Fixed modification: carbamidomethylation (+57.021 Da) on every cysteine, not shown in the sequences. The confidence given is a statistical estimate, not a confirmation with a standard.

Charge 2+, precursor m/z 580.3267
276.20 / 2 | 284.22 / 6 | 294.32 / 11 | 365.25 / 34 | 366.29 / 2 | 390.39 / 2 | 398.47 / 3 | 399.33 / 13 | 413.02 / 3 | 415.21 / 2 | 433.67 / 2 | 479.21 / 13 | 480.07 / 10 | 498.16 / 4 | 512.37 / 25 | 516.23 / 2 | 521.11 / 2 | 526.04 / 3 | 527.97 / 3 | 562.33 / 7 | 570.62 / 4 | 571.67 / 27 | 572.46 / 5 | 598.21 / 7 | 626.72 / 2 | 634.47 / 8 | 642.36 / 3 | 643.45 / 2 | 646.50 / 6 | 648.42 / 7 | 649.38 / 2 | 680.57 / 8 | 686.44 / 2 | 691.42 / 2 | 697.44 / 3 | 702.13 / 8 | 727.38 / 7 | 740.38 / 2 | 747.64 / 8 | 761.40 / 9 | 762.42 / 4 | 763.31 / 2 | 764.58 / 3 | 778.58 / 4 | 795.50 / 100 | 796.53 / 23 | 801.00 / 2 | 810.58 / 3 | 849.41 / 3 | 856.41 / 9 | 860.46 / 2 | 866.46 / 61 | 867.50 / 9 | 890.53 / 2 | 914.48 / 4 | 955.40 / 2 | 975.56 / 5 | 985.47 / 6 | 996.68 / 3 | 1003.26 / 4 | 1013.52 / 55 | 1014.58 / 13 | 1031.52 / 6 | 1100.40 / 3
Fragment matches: {"y2": 294.32, "y3": 365.25, "y3 M+1": 366.29, "b3": 399.33, "b4": 512.37, "prec-H2O(2+)": 571.67, "y6": 648.42, "y6 M+1": 649.38, "b6": 680.57, "y7": 761.40, "y7 M+1": 762.42, "b7-NH3": 778.58, "b7": 795.50, "b7 M+1": 796.53, "b8-NH3": 849.41, "b8": 866.46, "b8 M+1": 867.50, "y8": 890.53, "b9-NH3": 996.68, "b9": 1013.52, "b9 M+1": 1014.58}
Plausible peptides:
1. RIELPADAFK (prob. 0.99)
Molecular formula: C53H86N14O15 | Calculated mass: 1158.6397 Da | Precursor mass error: -0.7 ppm | Explained intensity: 69% | Backbone bonds with an ion: 7 of 9 | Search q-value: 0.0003

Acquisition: This one is from Oryza sativa. Experimental condition: material: undifferentiated cultured cells; extract: tryptic digest. Digestion of the proteins employed trypsin. Measured on LTQ Orbitrap. Fragment tolerance: 0.5 m/z.